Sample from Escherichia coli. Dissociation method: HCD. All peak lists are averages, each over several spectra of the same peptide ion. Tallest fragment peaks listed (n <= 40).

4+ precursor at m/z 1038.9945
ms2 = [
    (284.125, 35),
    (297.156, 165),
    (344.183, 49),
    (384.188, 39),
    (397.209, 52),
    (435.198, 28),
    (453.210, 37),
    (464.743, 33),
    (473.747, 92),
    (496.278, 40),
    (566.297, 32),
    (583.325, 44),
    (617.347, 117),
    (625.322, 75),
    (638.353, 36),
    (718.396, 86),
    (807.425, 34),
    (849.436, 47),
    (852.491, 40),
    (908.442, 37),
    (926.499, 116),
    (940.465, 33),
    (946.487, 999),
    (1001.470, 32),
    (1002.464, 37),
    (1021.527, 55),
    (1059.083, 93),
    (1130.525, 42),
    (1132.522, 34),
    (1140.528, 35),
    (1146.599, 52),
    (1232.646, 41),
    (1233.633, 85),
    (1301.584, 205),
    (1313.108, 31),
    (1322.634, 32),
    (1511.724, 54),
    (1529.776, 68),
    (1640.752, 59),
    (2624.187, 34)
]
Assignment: GDALEMLDREGNPIESQFN[Deamidated]YTLEPAQSSLPMTPMTLR
How sure: 0.90
Calculated mass: 4151.9490 Da
Explained intensity: 71%
Cleavages seen: 12 of 36
Order taken from the database: G1-R9, G11-N12, P13-I14, S16-E23, P24-Q26, S28-L29, P33-R37
Fragment matches:
297.156 internal-PAQ
344.183 internal-TLE
384.188 internal-PAQS
464.743 y8-H2O^2+
473.747 y8^2+
617.347 y5
718.396 y6
849.436 y7
946.487 y8
1001.470 b9
1002.464 b9 isotope
1130.525 b10
1146.599 y10
1233.633 y11
1301.584 b12
1313.108 y23-NH3^2+
1511.724 b14
1529.776 y14
1640.752 b15
2624.187 b23